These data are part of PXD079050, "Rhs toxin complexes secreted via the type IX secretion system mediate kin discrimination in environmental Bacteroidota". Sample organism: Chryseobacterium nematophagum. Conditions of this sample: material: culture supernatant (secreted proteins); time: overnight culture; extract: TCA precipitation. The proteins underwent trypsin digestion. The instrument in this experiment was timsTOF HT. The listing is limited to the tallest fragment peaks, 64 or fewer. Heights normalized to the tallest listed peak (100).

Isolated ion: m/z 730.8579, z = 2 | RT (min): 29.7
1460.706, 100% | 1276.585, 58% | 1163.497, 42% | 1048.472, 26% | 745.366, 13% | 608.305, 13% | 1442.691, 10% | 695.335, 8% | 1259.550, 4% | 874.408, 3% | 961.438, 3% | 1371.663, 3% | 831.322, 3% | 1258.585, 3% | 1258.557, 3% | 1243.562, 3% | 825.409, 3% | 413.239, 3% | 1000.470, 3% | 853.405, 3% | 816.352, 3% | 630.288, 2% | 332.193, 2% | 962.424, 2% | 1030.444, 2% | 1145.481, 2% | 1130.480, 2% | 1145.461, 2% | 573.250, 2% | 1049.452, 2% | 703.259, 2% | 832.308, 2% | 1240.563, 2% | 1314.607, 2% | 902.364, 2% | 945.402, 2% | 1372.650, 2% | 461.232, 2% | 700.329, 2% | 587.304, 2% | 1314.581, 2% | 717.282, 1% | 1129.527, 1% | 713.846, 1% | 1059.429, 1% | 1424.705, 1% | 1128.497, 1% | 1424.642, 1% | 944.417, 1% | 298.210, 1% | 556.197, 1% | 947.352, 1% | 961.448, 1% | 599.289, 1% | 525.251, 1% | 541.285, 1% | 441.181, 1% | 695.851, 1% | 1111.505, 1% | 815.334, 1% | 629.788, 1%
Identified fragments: 332.193 y3 +NAK; 461.232 y4 +E; 608.305 y5 +F; 745.366 y6 +H; 874.408 y7 +E; 961.438 y8 +S; 1048.472 y9 +S; 1163.497 y10 +D; 1276.585 y11 +L; 695.335 y12++ +L; 298.210 b3 +ALL; 413.239 b4 +D; 587.304 b6 +SS; 853.405 b8 +EH; 1000.470 b9 +F; 1129.527 b10 +E; 1243.562 b11 +N; 1314.607 b12 +A; 944.417 y8-NH3; 1145.481 y10-H2O; 573.250 y10-H2O++; 1259.550 y11-NH3; 629.788 y11-H2O++; 630.288 y11-NH3++; 1371.663 y12-H2O; 1372.650 y12-NH3; 1111.505 b10-H2O; 825.409 a8; 1460.706 prec
Candidates, best first:
1. ALLDSSEHFENAK (firm, 99%)
Modifications: none | Calculated monoisotopic mass: 1459.6943 Da | Precursor error: +4.7 ppm | Backbone bonds with an ion: 12 of 12 | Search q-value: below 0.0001 | From protein: Dihydrolipoyl dehydrogenase (lpdA, A0A3M7TIV1) | Protein positions: 52-64 | Species: Chryseobacterium nematophagum | Residues the ladder does not order: none